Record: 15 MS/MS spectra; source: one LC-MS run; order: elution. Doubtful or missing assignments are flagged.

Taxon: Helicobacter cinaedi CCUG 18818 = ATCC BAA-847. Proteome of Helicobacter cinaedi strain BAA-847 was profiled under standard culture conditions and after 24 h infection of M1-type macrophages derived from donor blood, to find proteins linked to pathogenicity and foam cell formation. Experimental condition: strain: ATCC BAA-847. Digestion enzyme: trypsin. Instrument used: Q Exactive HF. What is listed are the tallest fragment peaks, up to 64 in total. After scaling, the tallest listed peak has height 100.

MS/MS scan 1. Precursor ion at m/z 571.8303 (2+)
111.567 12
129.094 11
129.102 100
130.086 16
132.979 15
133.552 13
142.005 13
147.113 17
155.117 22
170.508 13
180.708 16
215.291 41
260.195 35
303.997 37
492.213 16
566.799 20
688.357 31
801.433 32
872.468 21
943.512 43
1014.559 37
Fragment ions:
y1-H2O: 129.102
y9: 943.512
y10: 1014.559
y2: 260.195
y7: 801.433
y6: 688.357
y8: 872.468
y1: 147.113
y1-NH3: 130.086
Top hit: KAAALANNELK [99%]

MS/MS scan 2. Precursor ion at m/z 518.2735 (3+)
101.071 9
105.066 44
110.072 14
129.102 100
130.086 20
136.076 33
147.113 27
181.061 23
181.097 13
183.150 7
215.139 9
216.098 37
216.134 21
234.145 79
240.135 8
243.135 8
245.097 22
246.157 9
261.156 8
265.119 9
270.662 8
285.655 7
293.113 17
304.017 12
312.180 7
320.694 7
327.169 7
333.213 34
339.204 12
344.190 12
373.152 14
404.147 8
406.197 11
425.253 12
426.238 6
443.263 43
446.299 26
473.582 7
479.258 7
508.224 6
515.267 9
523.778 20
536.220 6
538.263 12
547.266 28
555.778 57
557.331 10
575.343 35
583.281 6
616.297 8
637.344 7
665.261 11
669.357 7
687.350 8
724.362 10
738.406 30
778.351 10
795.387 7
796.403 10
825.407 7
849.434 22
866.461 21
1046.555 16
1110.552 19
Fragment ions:
y1-H2O: 129.102
y2: 234.145
y9²⁺: 555.778
b4: 443.263
b2: 216.098
y5: 575.343
y3: 333.213
imm(Y): 136.076
y6: 738.406
y9-NH3²⁺: 547.266
y1: 147.113
y4: 446.299
int. PM(ox): 245.097
y7-NH3: 849.434
y7: 866.461
y2-H2O: 216.134
y1-NH3: 130.086
y9-CH4SO²⁺: 523.778
y9: 1110.552
int. YE: 293.113
y9-CH4SO: 1046.555
int. PM(ox)Q: 373.152
b4-H2O: 425.253
b3: 344.190
int. PM(ox)QYE: 665.261
int. YEI: 406.197
y5-H2O: 557.331
imm(Q): 101.071
y4-NH3²⁺: 215.139
int. YE-CO: 265.119
int. EI: 243.135
b6: 687.350
b5²⁺: 270.662
b3-NH3: 327.169
y11²⁺: 669.357
b4-NH3: 426.238
int. PM(ox)QY: 536.220
Top hit: SQKVPM(ox)QYEIVSK [99%]

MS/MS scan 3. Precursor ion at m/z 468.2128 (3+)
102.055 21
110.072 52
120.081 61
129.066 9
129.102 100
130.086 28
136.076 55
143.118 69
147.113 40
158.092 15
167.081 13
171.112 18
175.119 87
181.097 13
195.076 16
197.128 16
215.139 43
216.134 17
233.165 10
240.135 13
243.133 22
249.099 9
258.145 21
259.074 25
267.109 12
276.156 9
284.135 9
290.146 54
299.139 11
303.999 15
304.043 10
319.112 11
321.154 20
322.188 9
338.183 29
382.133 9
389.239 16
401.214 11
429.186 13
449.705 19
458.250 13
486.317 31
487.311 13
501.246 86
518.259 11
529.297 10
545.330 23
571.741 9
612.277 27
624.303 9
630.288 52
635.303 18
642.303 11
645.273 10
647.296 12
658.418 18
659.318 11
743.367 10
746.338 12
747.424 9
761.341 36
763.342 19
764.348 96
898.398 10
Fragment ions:
y1: 175.119
imm(F): 120.081
y2: 290.146
imm(H): 110.072
y6: 761.341
imm(E): 102.055
y7²⁺: 449.705
y1-NH3: 158.092
y5: 647.296
y4: 518.259
a2: 233.165
y10²⁺: 645.273
y7: 898.398
y9²⁺: 571.741
int. DEH: 382.133
Top hit: IFDEHNELDDR [99%]

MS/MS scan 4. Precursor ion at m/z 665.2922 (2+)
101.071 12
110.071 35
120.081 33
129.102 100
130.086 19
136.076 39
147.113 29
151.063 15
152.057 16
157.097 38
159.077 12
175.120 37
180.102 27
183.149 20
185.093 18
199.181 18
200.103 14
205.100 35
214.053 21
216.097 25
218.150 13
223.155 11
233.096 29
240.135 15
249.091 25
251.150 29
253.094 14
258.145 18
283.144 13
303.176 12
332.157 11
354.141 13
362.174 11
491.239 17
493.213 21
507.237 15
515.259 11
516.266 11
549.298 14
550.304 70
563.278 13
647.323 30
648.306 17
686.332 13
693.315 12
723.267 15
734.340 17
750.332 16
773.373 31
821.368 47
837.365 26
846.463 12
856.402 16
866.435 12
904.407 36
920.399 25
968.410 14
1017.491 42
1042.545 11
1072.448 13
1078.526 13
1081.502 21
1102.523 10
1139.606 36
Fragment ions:
y9-CH4SO: 1017.491
y1: 175.120
y8-CH4SO: 904.407
y7-CH4SO: 773.373
y7: 837.365
b2: 249.091
y9: 1081.502
b4: 493.213
b2-CH4SO: 185.093
y6: 750.332
y4: 507.237
y8: 968.410
y2: 303.176
imm(Q): 101.071
y5: 693.315
b3: 362.174
Top hit: TM(ox)LMSGWGM(ox)QR [75%] or TM(ox)LM(ox)SGWGMQR [15%]

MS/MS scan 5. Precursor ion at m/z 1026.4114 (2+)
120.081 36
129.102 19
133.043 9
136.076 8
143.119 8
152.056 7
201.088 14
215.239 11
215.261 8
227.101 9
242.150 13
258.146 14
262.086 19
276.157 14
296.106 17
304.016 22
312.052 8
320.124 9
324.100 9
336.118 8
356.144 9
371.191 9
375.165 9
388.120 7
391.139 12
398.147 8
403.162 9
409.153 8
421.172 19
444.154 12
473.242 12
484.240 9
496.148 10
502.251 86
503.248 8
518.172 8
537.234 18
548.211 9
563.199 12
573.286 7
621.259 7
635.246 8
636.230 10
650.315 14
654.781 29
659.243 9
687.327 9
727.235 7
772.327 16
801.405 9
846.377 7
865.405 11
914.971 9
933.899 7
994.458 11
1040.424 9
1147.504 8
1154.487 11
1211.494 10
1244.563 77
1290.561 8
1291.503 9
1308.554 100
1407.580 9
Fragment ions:
y11: 1308.554
y11-CH4SO: 1244.563
imm(F): 120.081
y11²⁺: 654.781
y1-H2O: 129.102
b4: 421.172
y4: 537.234
y2-H2O: 258.146
y2: 276.157
y5: 650.315
int. PGC(cam)E: 444.154
b5-H2O: 563.199
y9: 1154.487
y8: 994.458
y7: 865.405
y10: 1211.494
int. PGC(cam)ESQ: 659.243
y7-CH4SO: 801.405
b4-H2O: 403.162
b3: 320.124
imm(C(cam)): 133.043
y11-H2O: 1290.561
y10-CH4SO: 1147.504
imm(Y): 136.076
int. FTC(cam): 409.153
Top hit: GDFTC(cam)YPGC(cam)ESQINM(ox)EK [99%]

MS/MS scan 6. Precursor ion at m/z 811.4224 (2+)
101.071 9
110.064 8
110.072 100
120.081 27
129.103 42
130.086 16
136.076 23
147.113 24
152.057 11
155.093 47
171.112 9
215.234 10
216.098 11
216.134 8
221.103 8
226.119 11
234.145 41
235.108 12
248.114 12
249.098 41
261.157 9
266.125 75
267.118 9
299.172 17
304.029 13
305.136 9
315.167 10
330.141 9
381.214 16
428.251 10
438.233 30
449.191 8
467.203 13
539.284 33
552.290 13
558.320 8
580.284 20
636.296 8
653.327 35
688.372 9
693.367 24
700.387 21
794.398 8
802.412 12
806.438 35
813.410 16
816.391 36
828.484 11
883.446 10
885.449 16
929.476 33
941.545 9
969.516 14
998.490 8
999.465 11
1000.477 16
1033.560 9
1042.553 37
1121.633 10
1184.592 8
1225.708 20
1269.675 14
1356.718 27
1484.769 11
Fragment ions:
imm(H): 110.072
b2: 266.125
y1-H2O: 129.103
y2: 234.145
b2-NH3: 249.098
y9: 1042.553
y7: 816.391
y6: 653.327
y5: 539.284
y8: 929.476
y4: 438.233
imm(F): 120.081
y12: 1356.718
b6: 693.367
y1: 147.113
imm(Y): 136.076
b5: 580.284
y3: 381.214
y1-NH3: 130.086
b8: 969.516
y11: 1269.675
a5: 552.290
b4: 467.203
prec-H2O²⁺: 802.412
int. FS: 235.108
b2-H2O: 248.114
y13: 1484.769
int. QS: 216.098
int. SNIL: 428.251
int. SNI: 315.167
int. QSN: 330.141
imm(Q): 101.071
y6-NH3: 636.296
b10: 1184.592
y2-H2O: 216.134
b4-H2O: 449.191
Top hit: HQSNILLYNTGFSK [99%]
Apparently also in the isolation window: VAQVGQVLKPIEVDK (2+), giving b2 171.112, b3 299.172, y6 700.387, y7 828.484, y11 1225.708

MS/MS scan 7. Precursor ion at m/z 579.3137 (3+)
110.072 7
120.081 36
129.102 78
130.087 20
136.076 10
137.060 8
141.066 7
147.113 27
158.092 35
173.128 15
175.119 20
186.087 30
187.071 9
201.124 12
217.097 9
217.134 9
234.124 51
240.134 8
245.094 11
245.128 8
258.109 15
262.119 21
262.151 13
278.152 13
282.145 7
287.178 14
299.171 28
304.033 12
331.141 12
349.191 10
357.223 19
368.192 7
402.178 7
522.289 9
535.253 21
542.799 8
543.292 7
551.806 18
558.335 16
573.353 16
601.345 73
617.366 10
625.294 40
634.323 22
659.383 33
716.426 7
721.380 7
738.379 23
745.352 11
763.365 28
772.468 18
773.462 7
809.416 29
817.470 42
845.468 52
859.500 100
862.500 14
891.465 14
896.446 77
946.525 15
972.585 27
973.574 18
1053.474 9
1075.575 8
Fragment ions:
y1-H2O: 129.102
b5: 601.345
b7: 845.468
a7: 817.470
imm(F): 120.081
y7: 763.365
y1: 147.113
y6: 634.323
y5: 535.253
y1-NH3: 130.087
b3: 357.223
b9²⁺: 551.806
a5: 573.353
a2: 173.128
int. GEA: 258.109
y8: 891.465
y2: 278.152
b2: 201.124
y7-H2O: 745.352
y3: 349.191
b9-H2O²⁺: 542.799
b9-NH3²⁺: 543.292
b13-NH3²⁺: 721.380
Top hit: SLRPFPFKEVGEAMK [99%]
Apparently also in the isolation window: NAISITGNVLR (2+), giving y1 175.119, b2 186.087, b3 299.171, y5 558.335, y6 659.383, y7 772.468, y8 859.500, y9 972.585

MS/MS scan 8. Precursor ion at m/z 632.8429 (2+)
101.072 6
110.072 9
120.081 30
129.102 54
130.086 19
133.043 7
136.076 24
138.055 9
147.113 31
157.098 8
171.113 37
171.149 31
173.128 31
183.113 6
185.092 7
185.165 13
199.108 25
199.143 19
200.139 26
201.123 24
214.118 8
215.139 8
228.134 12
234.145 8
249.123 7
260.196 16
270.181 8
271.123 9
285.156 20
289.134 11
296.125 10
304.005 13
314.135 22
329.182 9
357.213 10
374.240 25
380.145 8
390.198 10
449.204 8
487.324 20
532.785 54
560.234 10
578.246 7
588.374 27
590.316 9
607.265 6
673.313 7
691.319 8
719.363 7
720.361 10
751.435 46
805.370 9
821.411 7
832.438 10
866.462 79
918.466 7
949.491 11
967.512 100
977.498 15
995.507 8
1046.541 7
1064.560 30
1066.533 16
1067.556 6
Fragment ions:
y1-H2O: 129.102
a2: 171.149
y1: 147.113
y2-H2O: 200.139
y2-NH3: 201.123
imm(Y): 136.076
b2: 199.143
y1-NH3: 130.086
y10: 1066.533
y9-H2O: 977.498
y4: 390.198
y8: 832.438
y6: 590.316
b3: 270.181
y9: 995.507
y7: 719.363
Top hit: VVAYLESIGDAK [99%]

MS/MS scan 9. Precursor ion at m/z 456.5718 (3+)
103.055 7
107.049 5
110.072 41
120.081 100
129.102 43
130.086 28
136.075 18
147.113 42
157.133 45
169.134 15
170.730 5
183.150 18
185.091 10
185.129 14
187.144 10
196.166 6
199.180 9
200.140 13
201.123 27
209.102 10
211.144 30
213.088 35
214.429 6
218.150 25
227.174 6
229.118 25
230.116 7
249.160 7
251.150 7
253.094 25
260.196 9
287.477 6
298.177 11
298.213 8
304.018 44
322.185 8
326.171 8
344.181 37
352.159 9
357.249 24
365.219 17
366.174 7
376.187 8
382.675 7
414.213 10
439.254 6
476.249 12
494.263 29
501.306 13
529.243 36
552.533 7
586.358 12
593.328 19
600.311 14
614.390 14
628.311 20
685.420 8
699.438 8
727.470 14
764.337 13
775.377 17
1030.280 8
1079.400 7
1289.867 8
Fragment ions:
imm(F): 120.081
y1-H2O: 129.102
y1: 147.113
imm(H): 110.072
b4: 529.243
y4: 494.263
y1-NH3: 130.086
y2-NH3: 201.123
y2: 218.150
int. VE: 229.118
int. HD: 253.094
b5: 628.311
y5: 593.328
imm(Y): 136.075
y3: 365.219
b6: 775.377
a5: 600.311
y2-H2O: 200.140
y4-H2O: 476.249
b3: 414.213
int. HDV: 352.159
int. FVE: 376.187
a2: 249.160
int. IHD: 366.174
int. IH: 251.150
Top hit: YIHDVFVEFAK [99%]

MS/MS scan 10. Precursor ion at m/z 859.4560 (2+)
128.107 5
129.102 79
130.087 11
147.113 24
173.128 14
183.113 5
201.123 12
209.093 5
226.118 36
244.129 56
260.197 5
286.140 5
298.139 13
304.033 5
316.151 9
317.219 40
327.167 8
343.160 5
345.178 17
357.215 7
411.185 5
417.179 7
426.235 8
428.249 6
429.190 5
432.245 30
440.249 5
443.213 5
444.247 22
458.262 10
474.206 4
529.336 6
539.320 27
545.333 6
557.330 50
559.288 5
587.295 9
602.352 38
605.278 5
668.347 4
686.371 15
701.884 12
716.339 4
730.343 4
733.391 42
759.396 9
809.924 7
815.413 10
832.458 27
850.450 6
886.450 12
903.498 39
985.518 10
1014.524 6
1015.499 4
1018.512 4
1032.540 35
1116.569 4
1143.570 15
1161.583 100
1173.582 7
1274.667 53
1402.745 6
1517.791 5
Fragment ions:
y11: 1161.583
y1-H2O: 129.102
int. DK: 244.129
y12: 1274.667
b5: 557.330
y7: 733.391
y3: 317.219
y9: 903.498
y6: 602.352
y10: 1032.540
y4: 432.245
y8: 832.458
b5-H2O: 539.320
y1: 147.113
b4: 444.247
int. TDK: 345.178
y11-H2O: 1143.570
b6: 686.371
a2: 173.128
b3-H2O: 298.139
b8: 886.450
y13²⁺: 701.884
b2: 201.123
y1-NH3: 130.087
b9: 985.518
int. TDKI: 458.262
b7: 815.413
y14²⁺: 759.396
b11²⁺: 587.295
b3: 316.151
int. TDK-H2O: 327.167
b4-H2O: 426.235
b11: 1173.582
y15²⁺: 809.924
int. MGID: 417.179
int. DKI: 357.215
y5: 545.333
y10-H2O: 1014.524
a5: 529.336
prec-H2O²⁺: 850.450
y14: 1517.791
b2-H2O: 183.113
int. GID: 286.140
int. IEEA: 443.213
int. GIDG: 343.160
y2: 260.197
b10: 1116.569
Top hit: VTDKIEEAVMGIDGIK [99%]

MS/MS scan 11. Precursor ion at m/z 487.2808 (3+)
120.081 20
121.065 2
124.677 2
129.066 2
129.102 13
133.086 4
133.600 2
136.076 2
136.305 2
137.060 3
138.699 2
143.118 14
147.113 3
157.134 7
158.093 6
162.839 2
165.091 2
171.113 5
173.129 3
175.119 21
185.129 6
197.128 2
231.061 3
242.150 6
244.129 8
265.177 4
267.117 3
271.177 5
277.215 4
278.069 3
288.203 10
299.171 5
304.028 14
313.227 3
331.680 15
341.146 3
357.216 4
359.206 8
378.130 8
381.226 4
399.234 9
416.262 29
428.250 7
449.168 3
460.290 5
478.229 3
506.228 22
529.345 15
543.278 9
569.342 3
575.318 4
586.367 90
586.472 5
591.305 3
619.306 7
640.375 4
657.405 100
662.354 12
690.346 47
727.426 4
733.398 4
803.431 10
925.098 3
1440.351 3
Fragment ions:
y6: 657.405
y5: 586.367
b6: 690.346
y3: 416.262
int. KDDF: 506.228
y1: 175.119
imm(F): 120.081
y4: 529.345
int. GI-CO: 143.118
a6: 662.354
y2: 288.203
b7: 803.431
b5: 543.278
y3-NH3: 399.234
int. KD: 244.129
int. DDF: 378.130
a2: 157.134
b4: 428.250
int. IQ: 242.150
b2: 185.129
y1-NH3: 158.093
int. GIQ: 299.171
int. GI: 171.113
y2-NH3: 271.177
y4²⁺: 265.177
int. LKD: 357.216
y6-NH3: 640.375
b3: 313.227
int. DD: 231.061
y5-NH3: 569.342
int. AG: 129.066
Top hit: ALKDDFIAGIQLR [99%]

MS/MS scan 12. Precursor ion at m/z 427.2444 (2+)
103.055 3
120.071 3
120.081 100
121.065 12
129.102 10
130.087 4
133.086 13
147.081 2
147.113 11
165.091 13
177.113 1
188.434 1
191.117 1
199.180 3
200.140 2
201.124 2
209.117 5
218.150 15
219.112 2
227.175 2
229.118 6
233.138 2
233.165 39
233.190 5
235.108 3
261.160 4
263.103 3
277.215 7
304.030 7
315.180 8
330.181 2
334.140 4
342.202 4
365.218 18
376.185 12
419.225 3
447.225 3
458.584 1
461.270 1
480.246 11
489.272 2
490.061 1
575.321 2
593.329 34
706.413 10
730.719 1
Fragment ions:
imm(F): 120.081
a2: 233.165
y5: 593.329
y3: 365.218
y2: 218.150
int. LDF: 376.185
y4: 480.246
y1: 147.113
y6: 706.413
y1-H2O: 129.102
int. LD: 229.118
int. LLD: 342.202
b2: 261.160
int. DFA: 334.140
y1-NH3: 130.087
int. DF: 263.103
int. DF-CO: 235.108
int. LL-CO: 199.180
int. LDFA: 447.225
y2-H2O: 200.140
int. FA: 219.112
y5-H2O: 575.321
int. LL: 227.175
y2-NH3: 201.124
b4: 489.272
int. FA-CO: 191.117
Top hit: FLLDFAK [99%]

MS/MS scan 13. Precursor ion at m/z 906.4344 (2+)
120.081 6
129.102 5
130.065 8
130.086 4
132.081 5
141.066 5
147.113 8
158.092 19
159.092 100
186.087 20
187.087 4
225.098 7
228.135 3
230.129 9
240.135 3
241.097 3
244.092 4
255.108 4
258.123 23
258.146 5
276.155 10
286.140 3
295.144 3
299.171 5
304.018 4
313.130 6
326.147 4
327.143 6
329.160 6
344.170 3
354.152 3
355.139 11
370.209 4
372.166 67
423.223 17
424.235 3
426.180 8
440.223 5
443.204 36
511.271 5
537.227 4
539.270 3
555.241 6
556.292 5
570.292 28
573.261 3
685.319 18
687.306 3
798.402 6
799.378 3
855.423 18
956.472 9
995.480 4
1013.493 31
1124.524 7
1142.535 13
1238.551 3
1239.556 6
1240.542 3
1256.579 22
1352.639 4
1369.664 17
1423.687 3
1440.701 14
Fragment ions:
imm(W): 159.092
b3: 372.166
b4: 443.204
y9: 1013.493
y4: 570.292
int. AW: 258.123
y11: 1256.579
b2: 186.087
a2: 158.092
y7: 855.423
y5: 685.319
y3: 423.223
y12: 1369.664
y13: 1440.701
y10: 1142.535
b3-NH3: 355.139
y2: 276.155
int. AW-CO: 230.129
y8: 956.472
y1: 147.113
b4-NH3: 426.180
y10-H2O: 1124.524
y11-NH3: 1239.556
y6: 798.402
imm(F): 120.081
int. AWA: 329.160
int. ALN: 299.171
b5: 556.292
y2-H2O: 258.146
y1-H2O: 129.102
y9-H2O: 995.480
y1-NH3: 130.086
int. NE: 244.092
y12-NH3: 1352.639
b7: 799.378
int. FF: 295.144
int. GLD: 286.140
a3: 344.170
int. LN: 228.135
b3-H2O: 354.152
Top hit: NAWALNEGTGLDFFEK [99%]

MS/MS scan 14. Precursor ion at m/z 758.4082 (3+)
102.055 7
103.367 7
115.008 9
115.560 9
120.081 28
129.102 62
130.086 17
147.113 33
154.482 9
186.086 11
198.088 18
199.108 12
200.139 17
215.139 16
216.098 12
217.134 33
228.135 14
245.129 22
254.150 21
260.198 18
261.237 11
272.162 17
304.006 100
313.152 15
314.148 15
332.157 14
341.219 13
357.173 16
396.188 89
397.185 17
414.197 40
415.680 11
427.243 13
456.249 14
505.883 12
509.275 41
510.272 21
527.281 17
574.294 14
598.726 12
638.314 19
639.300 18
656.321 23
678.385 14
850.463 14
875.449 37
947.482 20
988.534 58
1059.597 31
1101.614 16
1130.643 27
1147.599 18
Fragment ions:
y1-H2O: 129.102
y1: 147.113
imm(F): 120.081
b6: 656.321
y8: 947.482
b6-H2O: 638.314
y2: 260.198
y10: 1147.599
b6-NH3: 639.300
y1-NH3: 130.086
y15-NH3²⁺: 850.463
y10²⁺: 574.294
a1: 102.055
Top hit: EALENVLIPFSLEENMALLK [90%]

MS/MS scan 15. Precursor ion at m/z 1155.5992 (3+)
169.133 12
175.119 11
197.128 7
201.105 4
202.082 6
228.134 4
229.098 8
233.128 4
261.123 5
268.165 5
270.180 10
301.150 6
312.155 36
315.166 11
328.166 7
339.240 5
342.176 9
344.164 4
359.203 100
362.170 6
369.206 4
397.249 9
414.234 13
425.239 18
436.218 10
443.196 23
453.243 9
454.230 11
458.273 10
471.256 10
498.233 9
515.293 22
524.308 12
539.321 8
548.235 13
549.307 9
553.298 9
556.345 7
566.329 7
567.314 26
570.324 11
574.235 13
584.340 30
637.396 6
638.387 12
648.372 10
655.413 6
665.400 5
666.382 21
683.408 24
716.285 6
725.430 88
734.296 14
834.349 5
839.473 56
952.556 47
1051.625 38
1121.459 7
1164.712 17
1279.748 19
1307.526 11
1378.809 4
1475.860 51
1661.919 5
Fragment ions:
y3: 359.203
y7: 725.430
y8: 839.473
y14: 1475.860
y9: 952.556
y10: 1051.625
int. PVD: 312.155
b6: 584.340
b6-NH3: 567.314
b7: 683.408
int. PMVD: 443.196
y5: 515.293
b7-NH3: 666.382
int. PVDI: 425.239
y11: 1164.712
int. IVSN: 414.234
int. PMVDM: 574.235
int. PYTAD: 548.235
int. PVDIV: 524.308
int. VP-CO: 169.133
int. SNI: 315.166
b5-NH3: 454.230
y1: 175.119
b5: 471.256
y4: 458.273
b3: 270.180
b5-H2O: 453.243
y3-NH3: 342.176
int. PM: 229.098
a6: 556.345
b6-H2O: 566.329
int. VP: 197.128
int. VPM: 328.166
a7: 655.413
int. PYT: 362.170
int. SN: 202.082
int. PVDIVL: 637.396
int. VSN: 301.150
y16: 1661.919
int. PLG: 268.165
b7-H2O: 665.400
int. PY: 261.123
y13: 1378.809
int. NI: 228.134
int. PY-CO: 233.128
int. PM-CO: 201.105
Top hit: GIVSNIVPMVDMPYTADGEPVDIVLNPLGVPSR [99%]